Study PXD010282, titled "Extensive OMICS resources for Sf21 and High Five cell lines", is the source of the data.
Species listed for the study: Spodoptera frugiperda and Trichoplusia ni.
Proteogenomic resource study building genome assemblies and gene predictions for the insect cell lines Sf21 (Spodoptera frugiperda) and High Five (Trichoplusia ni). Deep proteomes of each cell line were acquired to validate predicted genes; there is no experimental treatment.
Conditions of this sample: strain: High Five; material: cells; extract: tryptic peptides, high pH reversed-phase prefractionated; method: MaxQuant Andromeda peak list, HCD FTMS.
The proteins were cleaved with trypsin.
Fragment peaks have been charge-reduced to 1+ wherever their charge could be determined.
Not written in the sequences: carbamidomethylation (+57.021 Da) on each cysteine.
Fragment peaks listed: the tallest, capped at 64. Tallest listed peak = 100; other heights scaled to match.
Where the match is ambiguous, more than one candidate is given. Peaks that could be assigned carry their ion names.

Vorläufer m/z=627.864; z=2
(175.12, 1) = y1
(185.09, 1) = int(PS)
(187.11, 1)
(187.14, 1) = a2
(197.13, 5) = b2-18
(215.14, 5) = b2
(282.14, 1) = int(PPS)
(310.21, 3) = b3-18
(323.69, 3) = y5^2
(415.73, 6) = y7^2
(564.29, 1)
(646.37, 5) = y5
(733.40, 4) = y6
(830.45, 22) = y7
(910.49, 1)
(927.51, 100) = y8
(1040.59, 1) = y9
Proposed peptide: ITIPPSPFLNR - very strong, 99%
Modifications: none; Share of listed intensity explained: 98%; Cleavages seen: 6 of 10; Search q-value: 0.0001; Measured neutral mass: 1253.713 Da; Order not fixed by the main ion series: I1-T2, P7-N10